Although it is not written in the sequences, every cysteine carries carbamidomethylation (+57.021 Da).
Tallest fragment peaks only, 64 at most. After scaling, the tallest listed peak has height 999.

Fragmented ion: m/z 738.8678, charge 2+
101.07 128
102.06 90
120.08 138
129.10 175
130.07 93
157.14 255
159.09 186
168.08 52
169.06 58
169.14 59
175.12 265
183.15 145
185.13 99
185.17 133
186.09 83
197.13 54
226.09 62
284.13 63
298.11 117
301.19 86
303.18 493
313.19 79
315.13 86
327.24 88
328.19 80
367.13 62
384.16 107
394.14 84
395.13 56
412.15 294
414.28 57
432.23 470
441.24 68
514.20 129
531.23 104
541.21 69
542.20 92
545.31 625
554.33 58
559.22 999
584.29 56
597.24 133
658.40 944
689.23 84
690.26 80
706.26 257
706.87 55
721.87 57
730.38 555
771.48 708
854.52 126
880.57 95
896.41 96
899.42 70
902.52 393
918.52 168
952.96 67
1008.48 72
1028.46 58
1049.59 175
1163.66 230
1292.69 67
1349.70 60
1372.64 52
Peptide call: [Gln->pyro-Glu]-QGENFM[Oxidation]ILLEQR
Estimated probability: 0.90
Error: +8.9 ppm | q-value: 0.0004 | Order not fixed by the main ion series: Q1-G2
What each peak is: b5 559.22, y5 658.40, y6 771.48, y4 545.31, y2 303.18, y3 432.23, b4 412.15, y1 175.12, b6 706.26, y7 918.52, immonium F 120.08, immonium Q 101.07, y7-CH4SO 854.52, b3 298.11, a4 384.16, a5 531.23, b5-NH3 542.20, immonium E 102.06, b6-NH3 689.23, b4-H2O 394.14, b5-H2O 541.21, b2 169.06, b4-NH3 395.13, p-CH4SO 2+ 706.87

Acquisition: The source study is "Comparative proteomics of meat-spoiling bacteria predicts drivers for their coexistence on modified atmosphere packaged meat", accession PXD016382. The protease here was trypsin. Spectra were recorded on Q Exactive HF-X using HCD fragmentation.